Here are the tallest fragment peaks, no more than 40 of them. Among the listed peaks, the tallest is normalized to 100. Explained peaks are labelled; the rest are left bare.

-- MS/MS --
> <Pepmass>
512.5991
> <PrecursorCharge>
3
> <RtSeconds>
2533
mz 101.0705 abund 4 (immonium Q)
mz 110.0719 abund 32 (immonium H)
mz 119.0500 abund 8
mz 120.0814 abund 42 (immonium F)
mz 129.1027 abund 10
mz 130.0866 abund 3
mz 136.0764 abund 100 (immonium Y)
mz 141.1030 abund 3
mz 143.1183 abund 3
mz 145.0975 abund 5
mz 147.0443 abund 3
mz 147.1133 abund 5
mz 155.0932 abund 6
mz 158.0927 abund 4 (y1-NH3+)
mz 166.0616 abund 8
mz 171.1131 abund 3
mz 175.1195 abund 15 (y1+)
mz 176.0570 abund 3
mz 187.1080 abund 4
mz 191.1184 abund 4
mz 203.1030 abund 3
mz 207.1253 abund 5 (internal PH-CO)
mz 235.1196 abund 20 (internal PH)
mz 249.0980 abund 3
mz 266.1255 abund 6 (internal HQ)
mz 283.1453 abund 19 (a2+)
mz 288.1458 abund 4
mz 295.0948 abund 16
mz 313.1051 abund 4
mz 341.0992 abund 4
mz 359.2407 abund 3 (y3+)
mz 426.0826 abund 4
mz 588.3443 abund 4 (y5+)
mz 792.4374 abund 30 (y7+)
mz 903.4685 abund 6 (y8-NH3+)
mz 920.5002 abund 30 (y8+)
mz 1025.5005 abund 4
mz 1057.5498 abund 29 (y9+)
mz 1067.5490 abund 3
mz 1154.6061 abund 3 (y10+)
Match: YFAPHQGFTQALR
Match confidence: 0.99
Formula: C72H102N20O18; Monoisotopic mass: 1534.7681 Da; Mass error: +4.8 ppm; Share of listed intensity explained: 75%; Bond coverage: 7 of 12; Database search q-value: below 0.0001

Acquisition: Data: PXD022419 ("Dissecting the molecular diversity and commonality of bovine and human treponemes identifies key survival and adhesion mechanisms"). Sample details: material: cell pellet. Cleavage enzyme: trypsin. The mass spectrometer was Q Exactive.